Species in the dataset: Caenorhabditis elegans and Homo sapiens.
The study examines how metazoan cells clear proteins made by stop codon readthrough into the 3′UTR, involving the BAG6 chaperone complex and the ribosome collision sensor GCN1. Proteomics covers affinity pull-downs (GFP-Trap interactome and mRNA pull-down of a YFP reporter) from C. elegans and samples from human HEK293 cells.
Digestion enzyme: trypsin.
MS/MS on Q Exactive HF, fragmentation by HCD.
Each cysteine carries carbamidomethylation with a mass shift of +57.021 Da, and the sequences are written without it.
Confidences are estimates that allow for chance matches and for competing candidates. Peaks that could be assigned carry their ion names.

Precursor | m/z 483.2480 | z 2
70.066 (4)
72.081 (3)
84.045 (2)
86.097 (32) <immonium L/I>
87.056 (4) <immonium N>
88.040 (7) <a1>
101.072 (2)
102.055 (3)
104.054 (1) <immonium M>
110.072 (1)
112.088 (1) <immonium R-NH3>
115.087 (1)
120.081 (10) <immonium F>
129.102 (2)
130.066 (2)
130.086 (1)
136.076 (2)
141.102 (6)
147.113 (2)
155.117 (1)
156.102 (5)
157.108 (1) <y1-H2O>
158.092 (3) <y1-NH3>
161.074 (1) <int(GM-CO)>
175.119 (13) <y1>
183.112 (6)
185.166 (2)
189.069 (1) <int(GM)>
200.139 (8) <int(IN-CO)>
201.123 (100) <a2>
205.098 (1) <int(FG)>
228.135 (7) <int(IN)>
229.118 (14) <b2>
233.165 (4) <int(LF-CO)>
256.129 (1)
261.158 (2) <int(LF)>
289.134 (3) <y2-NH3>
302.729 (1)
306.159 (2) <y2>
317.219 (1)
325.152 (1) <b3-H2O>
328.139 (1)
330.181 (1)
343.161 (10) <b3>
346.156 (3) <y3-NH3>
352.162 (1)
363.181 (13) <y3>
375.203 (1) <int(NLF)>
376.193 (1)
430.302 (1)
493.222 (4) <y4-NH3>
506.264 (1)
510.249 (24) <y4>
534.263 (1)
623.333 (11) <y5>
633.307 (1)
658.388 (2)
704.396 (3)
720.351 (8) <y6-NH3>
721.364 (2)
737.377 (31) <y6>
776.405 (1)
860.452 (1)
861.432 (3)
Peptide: DINLFGMR (firm)
PTMs: none; Explained intensity: 82%; Bonds covered: 6 of 7; Protein match: Nucleolar protein 56 (nol-56, Q21276); Residues: 184-191; Organism: Caenorhabditis elegans; Neutral mass: 964.481 Da; Order not fixed by the main ion series: D1-I2